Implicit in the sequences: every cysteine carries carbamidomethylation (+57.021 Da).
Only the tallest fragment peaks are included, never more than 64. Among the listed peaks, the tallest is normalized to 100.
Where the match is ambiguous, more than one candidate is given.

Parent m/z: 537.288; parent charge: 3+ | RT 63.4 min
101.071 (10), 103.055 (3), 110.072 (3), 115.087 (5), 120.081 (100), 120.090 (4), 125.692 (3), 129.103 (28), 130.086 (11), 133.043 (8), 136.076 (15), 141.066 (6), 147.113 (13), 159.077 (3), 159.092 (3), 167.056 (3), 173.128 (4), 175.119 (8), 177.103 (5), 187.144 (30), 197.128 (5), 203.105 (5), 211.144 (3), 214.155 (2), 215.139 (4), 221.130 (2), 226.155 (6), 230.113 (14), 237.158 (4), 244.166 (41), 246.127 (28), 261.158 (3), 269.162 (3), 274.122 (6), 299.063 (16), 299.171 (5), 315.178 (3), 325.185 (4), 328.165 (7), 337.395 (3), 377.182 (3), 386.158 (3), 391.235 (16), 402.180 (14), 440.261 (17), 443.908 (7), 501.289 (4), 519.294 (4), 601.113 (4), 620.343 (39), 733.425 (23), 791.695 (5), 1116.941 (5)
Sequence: CIQLGTGFITQFPK
Reliability: 99%
Chemical formula: C74H116N18O20S; Explained intensity: 73%; Measured neutral mass: 1608.842 Da; Order not fixed by the main ion series: C1-I2, L4-F8
Marked peaks:
* 120.08 = imm F
* 244.17 = y2
* 620.34 = y5
* 187.14 = IT-CO internal
* 129.10 = y1-H2O
* 246.13 = a2
* 733.43 = y6
* 391.24 = y3
* 230.11 = TQ internal
* 402.18 = b3
* 147.11 = y1
* 130.09 = y1-NH3
* 101.07 = imm Q
* 133.04 = a1
* 141.07 = GT-H2O internal
* 274.12 = b2
* 226.16 = y2-H2O
* 197.13 = IT-H2O internal
* 299.17 = QLG internal
* 215.14 = IT internal
* 519.29 = y4
* 377.18 = TQF internal
* 261.16 = FI internal
* 159.08 = GT internal

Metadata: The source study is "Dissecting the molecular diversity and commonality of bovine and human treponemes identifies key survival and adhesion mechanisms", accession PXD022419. Sample conditions: material: cell pellet. Digestion of the proteins employed trypsin. Spectrometer: Q Exactive.